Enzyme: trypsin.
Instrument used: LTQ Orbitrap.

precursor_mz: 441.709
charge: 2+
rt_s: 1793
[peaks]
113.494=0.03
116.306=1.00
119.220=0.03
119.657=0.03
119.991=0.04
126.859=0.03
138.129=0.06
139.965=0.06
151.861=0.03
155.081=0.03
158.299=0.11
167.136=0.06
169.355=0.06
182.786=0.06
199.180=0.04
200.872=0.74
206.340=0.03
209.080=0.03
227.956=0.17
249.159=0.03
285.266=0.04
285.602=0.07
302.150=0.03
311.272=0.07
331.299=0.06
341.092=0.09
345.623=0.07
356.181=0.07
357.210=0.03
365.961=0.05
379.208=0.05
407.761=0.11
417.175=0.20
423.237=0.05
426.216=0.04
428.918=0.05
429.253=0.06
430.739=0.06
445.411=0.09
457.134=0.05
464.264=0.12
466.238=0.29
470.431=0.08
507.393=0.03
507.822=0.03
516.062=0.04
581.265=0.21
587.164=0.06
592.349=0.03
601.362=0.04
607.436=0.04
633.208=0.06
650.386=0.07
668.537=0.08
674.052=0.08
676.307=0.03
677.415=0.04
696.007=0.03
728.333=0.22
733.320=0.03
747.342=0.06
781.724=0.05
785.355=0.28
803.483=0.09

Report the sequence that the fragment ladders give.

The neutral mass is 881.403 Da for the 2+ precursor at m/z 441.709.

y-ion series, C-terminus onward, starting at 19.018 (water plus a proton):
y? 379.208: +360.190 = an unread stretch
y? 466.238: +87.030 = S
y? 581.265: +115.027 = D
y? 728.333: +147.068 = F
y? 785.355: +57.022 = G
How far from the last y ion to MH+? 97.06 = P

From a start of one proton (1.007), the b ions read from the N-terminal end:
b2 155.081: +154.074 = a gap, perhaps G + P
b3 302.150: +147.069 = F
b4 417.175: +115.025 = D

Reading, N- to C-terminus: PGFDS<360.190> (unresolved stretches are given as masses).

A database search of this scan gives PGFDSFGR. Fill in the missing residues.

- FGR: calculated 360.191, observed 360.190
Peptide mass: 881.403 Da (calculated).

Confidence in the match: secure, 99%
Annotated peaks: 466.238 y(4), 785.355 y(7), 728.333 y(6), 581.265 y(5), 417.175 b(4), 379.208 y(3), 302.150 b(3), 155.081 b(2)